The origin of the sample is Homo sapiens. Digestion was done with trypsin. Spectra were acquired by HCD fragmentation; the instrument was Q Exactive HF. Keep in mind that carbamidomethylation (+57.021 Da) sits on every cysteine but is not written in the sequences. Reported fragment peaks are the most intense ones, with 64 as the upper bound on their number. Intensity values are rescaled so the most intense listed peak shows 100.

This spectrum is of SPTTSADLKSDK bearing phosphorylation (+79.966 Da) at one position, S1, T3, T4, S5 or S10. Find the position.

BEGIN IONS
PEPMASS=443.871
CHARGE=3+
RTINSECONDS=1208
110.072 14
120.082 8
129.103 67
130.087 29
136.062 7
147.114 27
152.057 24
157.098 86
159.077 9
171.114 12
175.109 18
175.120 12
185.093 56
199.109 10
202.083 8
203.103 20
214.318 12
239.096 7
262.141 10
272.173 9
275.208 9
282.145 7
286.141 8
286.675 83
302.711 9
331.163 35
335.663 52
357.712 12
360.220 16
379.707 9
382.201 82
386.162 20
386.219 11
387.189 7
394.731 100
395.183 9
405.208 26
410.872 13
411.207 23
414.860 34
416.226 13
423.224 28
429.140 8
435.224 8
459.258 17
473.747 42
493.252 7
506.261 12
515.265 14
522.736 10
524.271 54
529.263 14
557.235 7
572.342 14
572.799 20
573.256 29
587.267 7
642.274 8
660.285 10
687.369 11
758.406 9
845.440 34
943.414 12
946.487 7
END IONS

There is a fit between y5^2+ at 335.663, y3 at 429.140 and b7 at 660.285 and S10, and none between y5^2+ at 335.663, y3 at 429.140 and b7 at 660.285 and S5. The site that agrees with y5^2+ at 335.663, b7 at 660.285 and y8 at 943.414 is S10 and not T4. With the modification on S10 there is a fit to y5^2+ at 335.663, y9^2+ at 522.736 and y8 at 943.414; with it on T3 there is not. So it is S10: SPTTSADLKS[+79.9663]DK.

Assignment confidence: confident
Ion assignments: y1-H2O at 129.103, y1-NH3 at 130.087, y1 at 147.114, a2 at 157.098, int. SA at 159.077, int. PT-CO at 171.114, int. TT-CO at 175.109, b2 at 185.093, int. PT at 199.109, int. TT at 203.103, y2 at 262.141, b3 at 286.141, y5-H3PO4^2+ at 286.675, y3-H3PO4 at 331.163, y5^2+ at 335.663, y7-H3PO4^2+ at 379.707, b4 at 387.189, y11^3+ at 414.860, y8-H3PO4^2+ at 423.224, y3 at 429.140, y4-H3PO4 at 459.258, y9-H3PO4^2+ at 473.747, y9^2+ at 522.736, y10-H3PO4^2+ at 524.271, y4 at 557.235, y5-H3PO4 at 572.342, y11-H3PO4^2+ at 572.799, y10^2+ at 573.256, b7-H2O at 642.274, b7 at 660.285, y6-H3PO4 at 687.369, y7-H3PO4 at 758.406, y8-H3PO4 at 845.440, y8 at 943.414, y9-H3PO4 at 946.487